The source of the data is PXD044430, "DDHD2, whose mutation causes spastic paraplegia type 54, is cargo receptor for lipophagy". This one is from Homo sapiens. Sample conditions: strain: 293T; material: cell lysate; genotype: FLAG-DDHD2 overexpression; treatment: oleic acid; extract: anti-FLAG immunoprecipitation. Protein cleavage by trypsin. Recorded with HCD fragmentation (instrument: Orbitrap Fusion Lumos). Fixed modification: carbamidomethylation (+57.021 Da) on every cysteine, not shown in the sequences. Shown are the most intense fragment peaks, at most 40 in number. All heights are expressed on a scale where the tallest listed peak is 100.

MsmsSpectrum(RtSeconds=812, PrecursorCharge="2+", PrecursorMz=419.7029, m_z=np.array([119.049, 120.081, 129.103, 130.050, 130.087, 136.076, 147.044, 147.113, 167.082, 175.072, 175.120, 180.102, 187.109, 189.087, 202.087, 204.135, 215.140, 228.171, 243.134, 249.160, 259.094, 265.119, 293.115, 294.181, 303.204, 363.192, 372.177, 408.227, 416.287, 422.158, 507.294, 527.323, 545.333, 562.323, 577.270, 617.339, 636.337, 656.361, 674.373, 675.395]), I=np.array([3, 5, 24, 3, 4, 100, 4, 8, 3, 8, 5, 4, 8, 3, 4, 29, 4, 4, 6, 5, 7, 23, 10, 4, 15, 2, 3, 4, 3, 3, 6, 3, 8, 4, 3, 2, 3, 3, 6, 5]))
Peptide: DSEVNFK
Certainty: very likely, 90%
Modifications: none
Molecular formula: C36H55N9O14
Error: +5.2 ppm
Intensity explained: 19%
From protein: MARVEL domain-containing protein 2 (MARVELD2, Q8N4S9)
Position in protein: 406-412
Peak annotations:
147.113 → y1
294.181 → y2
408.227 → y3
507.294 → y4
636.337 → y5
129.103 → y1-H2O
130.087 → y1-NH3
175.072 → a2
120.081 → immonium F